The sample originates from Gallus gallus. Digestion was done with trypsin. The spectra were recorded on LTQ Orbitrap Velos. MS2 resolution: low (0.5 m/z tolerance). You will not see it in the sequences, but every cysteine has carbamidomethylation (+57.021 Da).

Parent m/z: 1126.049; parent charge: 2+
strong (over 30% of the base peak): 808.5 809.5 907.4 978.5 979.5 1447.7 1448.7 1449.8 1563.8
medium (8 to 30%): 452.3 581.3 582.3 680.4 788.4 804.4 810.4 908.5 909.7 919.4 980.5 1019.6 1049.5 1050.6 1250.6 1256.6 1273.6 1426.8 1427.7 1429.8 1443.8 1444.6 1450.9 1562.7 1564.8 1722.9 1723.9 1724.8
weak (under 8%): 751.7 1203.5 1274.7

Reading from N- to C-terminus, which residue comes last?
K, that is, lysine.

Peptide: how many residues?
A total of 22 residues.

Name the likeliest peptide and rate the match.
{"LTSLNCDPTEAAAVGAVEASFK": "confident, 99%"}

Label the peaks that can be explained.
y4 452.3; y5 581.3; y5 iso1 582.3; y6 680.4; b7 804.4; y8 808.5; y8 iso1 809.5; y9 907.4; y10 978.5; y10 iso1 979.5; y11 1049.5; b12-NH3 1256.6; b12 1273.6; b12 iso1 1274.7; b14-NH3 1426.8; y15-H2O 1429.8; b14 1443.8; y15 1447.7; y16 1562.7; y17 1722.9

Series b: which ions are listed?
b7, b12 and b14.

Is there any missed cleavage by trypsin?
Zero missed sites.